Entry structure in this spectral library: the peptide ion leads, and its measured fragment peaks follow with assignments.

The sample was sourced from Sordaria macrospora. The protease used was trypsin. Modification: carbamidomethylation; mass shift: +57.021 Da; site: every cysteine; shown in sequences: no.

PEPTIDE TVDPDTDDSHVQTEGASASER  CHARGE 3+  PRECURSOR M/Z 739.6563
173.128/100% a(2)
175.119/5% y(1)
185.092/7% int DP-CO
201.123/32% b(2)
213.087/8% int DP
215.102/2% int VD
225.098/2% int SH
298.139/2% b(3)-H2O
316.150/16% b(3)
328.113/6% int DPD
391.193/4% y(3)
429.161/5% int DPDT
462.230/4% y(4)
544.188/7% int PDTDD
549.263/10% y(5)
556.198/2%
620.299/4% y(6)
631.221/2% int PDTDDS
634.943/4%
655.266/3%
659.215/2%
677.321/26% y(7)
737.835/2%
746.246/2%
750.269/4%
768.279/11%
770.295/3%
795.345/4%
806.365/14% y(8)
836.859/2% y(16)-NH3 2+
839.351/2%
845.868/8%
849.332/2%
855.306/3%
865.292/2%
867.346/10%
883.307/6%
894.367/2% y(17)-NH3 2+
902.883/5% y(17) 2+
903.387/12%
907.408/33% y(9)
942.405/2% y(18)-H2O 2+
942.902/9% y(18)-NH3 2+
943.391/2%
951.417/11% y(18) 2+
951.910/52%
952.392/7%
982.375/8%
995.407/7%
1000.419/5%
1000.902/3%
1008.930/3% y(19) 2+
1009.423/24%
1017.455/3% y(10)-H2O
1018.447/11% y(10)-NH3
1035.469/45% y(10)
1110.426/4%
1134.535/27% y(11)
1225.477/2%
1271.588/11% y(12)
1358.629/14% y(13)
1473.631/2%
1473.660/4% y(14)
1689.725/16% y(16)
Certainty: confident, 99%

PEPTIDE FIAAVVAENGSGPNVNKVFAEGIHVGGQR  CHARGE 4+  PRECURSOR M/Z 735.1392
232.075/8%
233.165/92% a(2)
242.150/35% int AAV
256.167/6% int IAA
261.160/42% b(2)
270.182/5% int AVV
300.156/4% int VAE
313.188/5%
313.224/6%
327.177/13% y(6) 2+
332.197/40% b(3)
341.218/12% int AAVV
375.239/6% a(4)
389.218/12%
403.233/27% b(4)
412.231/7% y(8) 2+
417.221/26% y(4)
457.284/4%
474.306/7% a(5)
502.302/16% b(5)
512.268/3% y(10) 2+
516.288/16% y(5)
653.348/37% y(6)
707.357/4%
708.354/8%
756.047/8% y(22) 3+
756.397/17%
768.052/4%
807.407/7%
812.749/6% y(24) 3+
813.087/19%
821.435/4%
823.453/29% y(8)
846.109/5%
893.451/4%
911.485/15% y(17) 2+
912.000/18%
935.513/8%
952.494/22% y(9)
1003.505/4% y(20)-NH3 2+
1012.031/4% y(20) 2+
1023.531/27% y(10)
1050.549/4%
1069.048/4% y(21) 2+
1137.570/13%
1160.579/7% y(23)-NH3 2+
1161.065/10%
1169.086/27% y(23) 2+
1169.591/56% y(23) 2+ isotope
1218.619/8% y(24) 2+
1237.604/4%
1238.631/26%
1269.665/18% y(12)
1511.814/6% y(14)
1512.788/6%
1878.990/69% y(18)
1966.004/29% y(19)
2023.054/56% y(20)
2120.063/8% y(21)-NH3
2137.089/100% y(21)
2248.125/17% y(22)-H2O
2249.097/21% y(22)-NH3
2266.111/30% y(22)
2337.167/80% y(23)
Certainty: confident, 99%

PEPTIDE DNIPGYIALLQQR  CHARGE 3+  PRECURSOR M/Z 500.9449
120.081/6%
129.103/35%
136.076/60% imm(Y)
155.082/30% int PG
157.097/21%
157.134/14% int IA-CO
171.113/7%
175.119/20% y(1)
181.098/6%
185.056/13%
185.129/16% int IA
195.040/5%
198.500/4%
199.109/13%
199.182/4%
202.083/13% a(2)
212.067/11% b(2)-H2O
213.051/15% b(2)-NH3
225.160/6%
230.077/100% b(2)
242.151/6% int LQ
270.181/36%
279.098/9%
286.151/6% y(2)-NH3
290.150/7%
298.213/6% int IAL
303.177/14% y(2)
313.225/10%
315.166/5% a(3)
318.145/51% int PGY
338.245/4%
341.219/44%
343.162/8% b(3)
355.235/7% int LLQ
380.148/5%
396.201/4%
403.236/18%
409.281/8%
413.225/6% y(3)-H2O
414.211/7% y(3)-NH3
426.309/15%
431.236/72% y(3)
454.303/18%
474.271/9%
477.199/79%
484.285/5%
527.291/4% y(4)-NH3
544.320/87% y(4)
548.239/15%
590.277/13%
616.355/5%
652.402/5%
657.406/59% y(5)
660.306/15% b(6)
687.315/12%
711.425/3% y(6)-NH3
728.444/79% y(6)
773.384/8% b(7)
841.529/26% y(7)
844.409/4% b(8)
845.422/6%
1005.591/5%
1061.596/9%
1062.613/17%
Certainty: confident, 99%